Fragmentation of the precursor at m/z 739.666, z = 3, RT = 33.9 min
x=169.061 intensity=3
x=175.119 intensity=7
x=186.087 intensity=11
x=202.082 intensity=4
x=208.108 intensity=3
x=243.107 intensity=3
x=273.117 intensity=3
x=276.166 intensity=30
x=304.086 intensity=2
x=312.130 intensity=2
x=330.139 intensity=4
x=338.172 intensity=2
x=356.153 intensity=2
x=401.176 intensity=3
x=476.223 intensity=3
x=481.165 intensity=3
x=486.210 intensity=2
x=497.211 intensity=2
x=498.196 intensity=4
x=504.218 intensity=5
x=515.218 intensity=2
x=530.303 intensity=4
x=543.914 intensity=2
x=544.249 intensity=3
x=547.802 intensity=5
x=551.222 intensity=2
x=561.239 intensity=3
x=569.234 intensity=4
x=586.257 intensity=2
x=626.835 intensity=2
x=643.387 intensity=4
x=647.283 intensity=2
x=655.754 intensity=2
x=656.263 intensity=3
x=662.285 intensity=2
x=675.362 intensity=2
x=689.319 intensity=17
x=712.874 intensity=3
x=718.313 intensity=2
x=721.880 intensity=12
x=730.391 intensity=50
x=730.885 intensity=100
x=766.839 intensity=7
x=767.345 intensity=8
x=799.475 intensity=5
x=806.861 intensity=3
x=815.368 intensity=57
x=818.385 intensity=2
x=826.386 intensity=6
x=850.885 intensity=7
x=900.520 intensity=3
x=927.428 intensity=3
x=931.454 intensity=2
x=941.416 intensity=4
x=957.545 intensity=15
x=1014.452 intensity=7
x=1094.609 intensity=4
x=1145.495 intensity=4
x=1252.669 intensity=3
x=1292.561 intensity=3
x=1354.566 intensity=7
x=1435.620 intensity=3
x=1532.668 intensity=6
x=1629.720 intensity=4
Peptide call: ANSGGQAPPEFM(ox)STHPSNDTR
Estimated probability: 0.80
Other contenders: ANSGGQAPP(ox)EFMSTHPSNDTR 0.05; ANSGGQAP(ox)PEFMSTHPSNDTR 0.05
The doubt is over which residue is modified.
Protein: M48 family metallopeptidase (V1I91_14890, A0ABU7IWW3); Neutral mass: 2215.976 Da
Interpreted peaks (top candidate): 169.061 -> b2-NH3, 175.119 -> y1, 186.087 -> b2, 202.082 -> int(SGG), 243.107 -> int(GGQ), 273.117 -> b3, 276.166 -> y2, 312.130 -> b4-H2O, 330.139 -> b4, 497.211 -> b6-H2O, 498.196 -> b6-NH3, 515.218 -> b6, 569.234 -> b7-NH3, 586.257 -> b7, 689.319 -> y6, 826.386 -> y7, 927.428 -> y8, 1014.452 -> y9

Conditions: Source organism: Maribacter sp. MAR_2009_72. The sample: strain: MAR_2009_72 (DSM 29384); material: cells; medium: HaHa_100V with 0.3 g/L casamino acids; treatment: galactose; dose: 2 g/L; time: harvest at OD600 0.25. Proteins were proteolysed with trypsin. These are HCD spectra acquired on Q Exactive HF.